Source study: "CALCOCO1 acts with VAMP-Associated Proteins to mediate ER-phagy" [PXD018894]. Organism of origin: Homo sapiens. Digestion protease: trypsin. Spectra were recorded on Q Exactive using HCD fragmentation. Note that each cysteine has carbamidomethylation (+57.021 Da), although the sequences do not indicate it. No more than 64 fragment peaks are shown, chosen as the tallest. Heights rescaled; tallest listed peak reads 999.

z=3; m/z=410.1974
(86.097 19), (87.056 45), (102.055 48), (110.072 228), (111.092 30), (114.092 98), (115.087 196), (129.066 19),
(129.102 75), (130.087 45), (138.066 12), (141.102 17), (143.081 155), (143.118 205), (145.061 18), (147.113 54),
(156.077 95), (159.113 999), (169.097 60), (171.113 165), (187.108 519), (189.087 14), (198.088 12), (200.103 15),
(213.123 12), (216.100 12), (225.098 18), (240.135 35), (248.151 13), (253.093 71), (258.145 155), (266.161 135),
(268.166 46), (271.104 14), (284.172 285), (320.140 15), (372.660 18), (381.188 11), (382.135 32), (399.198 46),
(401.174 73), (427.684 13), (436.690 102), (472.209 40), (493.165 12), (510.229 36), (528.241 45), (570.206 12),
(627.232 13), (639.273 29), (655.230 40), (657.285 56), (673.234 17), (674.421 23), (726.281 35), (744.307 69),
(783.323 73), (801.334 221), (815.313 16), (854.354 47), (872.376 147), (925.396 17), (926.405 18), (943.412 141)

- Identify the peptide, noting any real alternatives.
  VSVAAGSEEDHK
P(correct): 99%
Alternatives: none found

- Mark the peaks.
  147.113: y1
284.172: y2
399.198: y3
200.103: y3++
528.241: y4
657.285: y5
744.307: y6
372.660: y6++
801.334: y7
401.174: y7++
872.376: y8
436.690: y8++
943.412: y9
472.209: y9++
187.108: b2
129.102: y1-H2O
130.087: y1-NH3
266.161: y2-H2O
381.188: y3-H2O
510.229: y4-H2O
639.273: y5-H2O
320.140: y5-H2O++
783.323: y7-H2O
854.354: y8-H2O
427.684: y8-H2O++
925.396: y9-H2O
169.097: b2-H2O
268.166: b3-H2O
159.113: a2
115.087: AA-CO internal
129.066: AG internal
143.081: AA internal
143.118: VA-CO internal
145.061: GS internal
171.113: VA internal
198.088: AGS-H2O internal
216.100: AGS internal
225.098: DH-CO internal
240.135: SVA-H2O internal
253.093: DH internal
258.145: SVA internal
382.135: EDH internal
102.055: immonium E
110.072: immonium H
926.405: y9-H2O iso1

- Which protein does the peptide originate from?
  DNA-directed RNA polymerase I subunit RPA49 (POLR1E, Q9GZS1), residues 384 to 395.

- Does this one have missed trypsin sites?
  Count: 0.